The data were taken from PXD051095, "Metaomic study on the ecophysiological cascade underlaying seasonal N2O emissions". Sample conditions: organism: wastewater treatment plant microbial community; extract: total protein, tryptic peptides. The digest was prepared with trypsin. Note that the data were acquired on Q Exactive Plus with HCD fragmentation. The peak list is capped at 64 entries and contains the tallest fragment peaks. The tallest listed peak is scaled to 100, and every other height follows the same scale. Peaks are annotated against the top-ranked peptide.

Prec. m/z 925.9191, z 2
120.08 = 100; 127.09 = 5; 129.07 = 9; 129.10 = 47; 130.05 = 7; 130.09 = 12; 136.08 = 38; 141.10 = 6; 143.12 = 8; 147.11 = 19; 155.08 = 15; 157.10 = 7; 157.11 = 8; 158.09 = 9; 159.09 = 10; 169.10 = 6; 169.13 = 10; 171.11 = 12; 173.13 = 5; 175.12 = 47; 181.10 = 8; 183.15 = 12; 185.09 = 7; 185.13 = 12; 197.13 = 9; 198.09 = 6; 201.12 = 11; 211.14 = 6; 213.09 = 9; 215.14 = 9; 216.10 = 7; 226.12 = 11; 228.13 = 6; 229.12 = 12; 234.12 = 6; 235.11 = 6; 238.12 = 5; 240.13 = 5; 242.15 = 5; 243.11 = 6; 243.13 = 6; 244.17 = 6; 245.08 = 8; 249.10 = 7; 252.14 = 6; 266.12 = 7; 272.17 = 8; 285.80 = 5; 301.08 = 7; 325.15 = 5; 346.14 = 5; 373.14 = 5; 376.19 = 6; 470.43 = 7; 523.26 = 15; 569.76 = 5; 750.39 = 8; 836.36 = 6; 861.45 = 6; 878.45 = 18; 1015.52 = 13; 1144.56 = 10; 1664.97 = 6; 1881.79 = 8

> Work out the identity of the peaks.
mz,ion
175.12,y(1) +R
523.26,y(4) +SFN
750.39,y(6) +NI
878.45,y(7) +Q
1015.52,y(8) +H
1144.56,y(9) +E
245.08,b(2) +ED
157.11,y(1)-H2O
158.09,y(1)-NH3
120.08,Imm-F

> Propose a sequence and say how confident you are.
- EDFSDLEHQNISFNR (prob. 99%)

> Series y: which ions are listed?
y1, y4, y6, y7, y8 and y9.

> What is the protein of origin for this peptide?
Citrate synthase (gltA, A0A6A7RYD4, Candidatus Accumulibacter), residues 152 to 166.

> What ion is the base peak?
The peak at m/z 120.08 is the ion Imm-F, which here means the immonium ion of phenylalanine.

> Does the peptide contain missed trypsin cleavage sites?
Zero missed sites.